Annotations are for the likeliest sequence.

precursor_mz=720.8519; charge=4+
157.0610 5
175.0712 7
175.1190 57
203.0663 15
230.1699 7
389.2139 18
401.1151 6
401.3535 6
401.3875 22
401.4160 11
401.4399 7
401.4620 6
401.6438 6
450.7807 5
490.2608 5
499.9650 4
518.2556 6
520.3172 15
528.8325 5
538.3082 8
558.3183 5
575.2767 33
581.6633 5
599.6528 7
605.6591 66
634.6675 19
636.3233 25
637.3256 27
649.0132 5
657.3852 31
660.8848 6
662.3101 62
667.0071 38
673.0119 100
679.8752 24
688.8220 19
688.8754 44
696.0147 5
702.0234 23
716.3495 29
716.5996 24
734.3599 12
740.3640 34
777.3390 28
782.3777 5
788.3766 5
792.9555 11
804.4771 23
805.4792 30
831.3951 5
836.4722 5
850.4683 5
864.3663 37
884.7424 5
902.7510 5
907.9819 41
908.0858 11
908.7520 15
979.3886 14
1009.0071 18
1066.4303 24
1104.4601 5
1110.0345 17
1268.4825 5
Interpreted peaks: 157.06 -> internal-SS-H2O, 175.07 -> internal-SS, 175.12 -> y1, 203.07 -> internal-SD, 230.17 -> intact tag, 389.21 -> y3, 450.78 -> b4^2, 518.26 -> y4, 520.32 -> b5-NH3^2, 528.83 -> b5^2, 538.31 -> b11^3, 575.28 -> y5, 605.66 -> b13^3, 634.67 -> b14^3, 660.88 -> b8-NH3^2, 662.31 -> y6, 673.01 -> b15^3, 702.02 -> b16^3, 716.35 -> parent-H2O^4, 716.60 -> parent-NH3^4, 740.36 -> b17^3, 777.34 -> y7, 788.38 -> b19^3, 831.40 -> b20^3, 850.47 -> b12^2, 864.37 -> y8, 902.75 -> b22^3, 907.98 -> b13^2, 979.39 -> y9, 1009.01 -> b15^2, 1066.43 -> y10, 1110.03 -> b17^2, 1268.48 -> y12
Match: [TMT6plex]-SK[TMT6plex]PERPPSTSSSDSDSDSGEVDR
ID confidence: 99%
Chemical formula: C110[13C]8H192N32[15N]2O49; Theoretical neutral mass: 2879.3786 Da; Matched intensity: 64%; Cleavages seen: 13 of 22; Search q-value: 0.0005; Residues whose order the peaks leave open: S1-E4, P6-S11, V21-D22

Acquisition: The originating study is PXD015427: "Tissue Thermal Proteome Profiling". Derived from Rattus norvegicus. Protease for the digest: trypsin. How were the spectra acquired? On Q Exactive, using HCD.